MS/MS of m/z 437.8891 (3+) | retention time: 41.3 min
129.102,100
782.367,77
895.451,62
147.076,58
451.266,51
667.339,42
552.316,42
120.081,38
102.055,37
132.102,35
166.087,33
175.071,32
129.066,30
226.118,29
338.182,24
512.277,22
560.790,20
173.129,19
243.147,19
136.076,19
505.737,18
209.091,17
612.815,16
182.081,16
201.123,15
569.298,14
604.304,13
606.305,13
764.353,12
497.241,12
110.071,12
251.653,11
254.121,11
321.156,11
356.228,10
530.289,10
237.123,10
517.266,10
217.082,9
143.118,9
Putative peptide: SSNKIDDTIRY
Certainty: secure, 99%
Competing matches: n/a
Calculated mass: 1310.6466 Da; Bonds covered: 10 of 10; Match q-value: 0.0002; Protein match: WD repeat-containing protein 82 (WDR82, Q6UXN9); Observed mass: 1310.645 Da; Order taken from the database: none
Peaks accounted for:
129.102,100 "?"
782.367,77 "y6+"
895.451,62 "y7+"
147.076,58 "a2+"
451.266,51 "y3+"
667.339,42 "y5+"
552.316,42 "y4+"
120.081,38 "?"
102.055,37 "?"
132.102,35 "?"
166.087,33 "?"
175.071,32 "b2+"
129.066,30 "?"
226.118,29 "?"
338.182,24 "y2+"
512.277,22 "y8++"
560.790,20 "y9-NH3++"
173.129,19 "?"
243.147,19 "int. NK"
136.076,19 "Y immonium"
505.737,18 "?"
209.091,17 "?"
612.815,16 "y10++"
182.081,16 "y1+"
201.123,15 "?"
569.298,14 "y9++"
604.304,13 "y10-NH3++"
606.305,13 "?"
764.353,12 "y6-H2O+"
497.241,12 "?"
110.071,12 "?"
251.653,11 "?"
254.121,11 "?"
321.156,11 "y2-NH3+"
356.228,10 "int. NKI"
530.289,10 "b5+"
237.123,10 "?"
517.266,10 "?"
217.082,9 "int. DT"
143.118,9 "?"

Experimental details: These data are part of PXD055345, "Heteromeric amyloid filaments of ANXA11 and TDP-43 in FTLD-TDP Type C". Organism(s): Homo sapiens. The sample: material: prefrontal cortex, sarkosyl-insoluble filament extract; clinical group: FTLD-TDP type C; extract: sarkosyl-insoluble, chymotrypsin digest; fraction: 1. Proteolysis was carried out with chymotrypsin. For these measurements the instrument was Q Exactive Plus and fragmentation was done by HCD.